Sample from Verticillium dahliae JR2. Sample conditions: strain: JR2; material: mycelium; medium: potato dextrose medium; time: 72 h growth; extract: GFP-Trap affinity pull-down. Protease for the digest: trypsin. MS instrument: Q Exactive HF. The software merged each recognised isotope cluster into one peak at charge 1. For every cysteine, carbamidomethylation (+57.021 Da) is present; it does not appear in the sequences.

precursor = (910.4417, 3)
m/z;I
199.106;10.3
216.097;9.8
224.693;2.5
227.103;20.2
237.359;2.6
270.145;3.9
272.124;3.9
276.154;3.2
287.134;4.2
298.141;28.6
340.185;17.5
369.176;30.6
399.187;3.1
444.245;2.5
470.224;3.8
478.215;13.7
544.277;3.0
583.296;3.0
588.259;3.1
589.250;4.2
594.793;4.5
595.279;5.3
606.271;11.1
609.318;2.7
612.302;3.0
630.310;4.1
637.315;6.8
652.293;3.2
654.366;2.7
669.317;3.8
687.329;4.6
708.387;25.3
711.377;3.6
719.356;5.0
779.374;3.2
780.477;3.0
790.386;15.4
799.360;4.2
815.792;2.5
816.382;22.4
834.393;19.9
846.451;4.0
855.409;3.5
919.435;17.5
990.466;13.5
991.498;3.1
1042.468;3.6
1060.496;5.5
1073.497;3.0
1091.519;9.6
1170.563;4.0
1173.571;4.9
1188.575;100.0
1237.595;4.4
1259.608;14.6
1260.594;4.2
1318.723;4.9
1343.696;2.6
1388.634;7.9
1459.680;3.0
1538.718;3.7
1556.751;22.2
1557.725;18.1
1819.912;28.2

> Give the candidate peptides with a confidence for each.
TNATELGFPELPAEAPTAEALQSDEK (prob. 99%)

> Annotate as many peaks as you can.
1188.575 (y11), 369.176 (internal PAEA), 298.141 (internal PAE), 816.382 (b8-H2O), 1556.751 (y15), 227.103 (internal PE), 834.393 (b8), 340.185 (internal PEL), 919.435 (y8), 790.386 (y7), 1259.608 (y12), 478.215 (y4), 990.466 (y9), 606.271 (y5), 199.106 (internal PT), 216.097 (b2), 1091.519 (y10), 1388.634 (y13), 637.315 (internal PELPAE), 1060.496 (b10), 719.356 (y6), 1173.571 (b11), 687.329 (b7), 594.793 (y11++), 287.134 (b3), 589.250 (y5-NH3), 630.310 (b6), 1170.563 (y11-H2O), 272.124 (internal AEA), 270.145 (internal APT), 470.224 (internal PTAEA), 669.317 (b7-H2O), 1538.718 (y15-H2O), 1042.468 (b10-H2O), 276.154 (y2), 588.259 (y5-H2O), 399.187 (internal EAPT), 612.302 (b6-H2O), 1459.680 (y14), 1073.497 (y10-H2O)

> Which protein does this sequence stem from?
Multifunctional methyltransferase subunit trm112 (BJF96_g1425, A0A2J8CES9), residues 58 to 83.

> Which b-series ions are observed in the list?
b2, b3, b6, b7, b8, b10 and b11.

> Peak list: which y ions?
y2, y4, y5, y6, y7, y8, y9, y10, y11, y12, y13, y14 and y15.

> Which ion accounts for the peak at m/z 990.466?
The m/z 990.466 peak is y9, meaning the last 9 residues (AEALQSDEK), charge 1+.